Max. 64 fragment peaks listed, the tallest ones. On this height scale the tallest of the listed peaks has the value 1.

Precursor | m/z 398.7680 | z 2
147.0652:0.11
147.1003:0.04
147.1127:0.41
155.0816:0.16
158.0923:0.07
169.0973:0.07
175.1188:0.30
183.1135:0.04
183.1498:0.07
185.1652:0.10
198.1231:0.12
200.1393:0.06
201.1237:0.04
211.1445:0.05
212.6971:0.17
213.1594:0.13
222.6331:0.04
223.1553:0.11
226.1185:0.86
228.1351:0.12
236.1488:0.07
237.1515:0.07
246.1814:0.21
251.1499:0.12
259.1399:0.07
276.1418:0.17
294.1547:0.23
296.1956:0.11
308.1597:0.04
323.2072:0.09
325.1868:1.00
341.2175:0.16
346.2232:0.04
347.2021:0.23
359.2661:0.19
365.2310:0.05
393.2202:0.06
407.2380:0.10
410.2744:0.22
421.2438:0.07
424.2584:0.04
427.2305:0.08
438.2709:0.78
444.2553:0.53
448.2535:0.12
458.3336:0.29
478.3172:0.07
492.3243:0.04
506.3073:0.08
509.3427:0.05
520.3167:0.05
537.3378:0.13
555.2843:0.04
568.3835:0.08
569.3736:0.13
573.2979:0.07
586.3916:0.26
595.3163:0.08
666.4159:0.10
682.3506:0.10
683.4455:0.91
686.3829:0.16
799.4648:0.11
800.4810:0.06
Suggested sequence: IPQVLVK
Reliability: almost certain, 99%
Elemental formula: C38H69N9O9
Theoretical neutral mass: 795.5218 Da
Mass error: -0.5 ppm
Bond coverage: 6 of 6
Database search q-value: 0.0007
Protein match: Mediator of RNA polymerase II transcription subunit 24 (MED24, O75448)
Organism: Homo sapiens
Precursor neutral mass: 795.521 Da
Order not shown by the fragments: none
Annotated peaks:
mz,ion
147.1127,y1
246.1814,y2
359.2661,y3
458.3336,y4
586.3916,y5
683.4455,y6
211.1445,b2
438.2709,b4
666.4159,y6-NH3
421.2438,b4-NH3
183.1498,a2
410.2744,a4
325.1868,int PQV
341.2175,int QVL
537.3378,int PQVLV

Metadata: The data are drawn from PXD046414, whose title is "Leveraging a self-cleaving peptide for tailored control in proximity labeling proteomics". organism=Homo sapiens. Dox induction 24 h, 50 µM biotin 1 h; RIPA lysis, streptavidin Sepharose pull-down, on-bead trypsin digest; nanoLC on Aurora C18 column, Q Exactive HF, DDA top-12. Sample conditions: material: cells; extract: streptavidin pull-down of biotinylated proteins. Enzyme: trypsin. The mass spectrometer used for acquisition was Q Exactive HF. Fragment peaks have been charge-reduced to 1+ wherever their charge could be determined.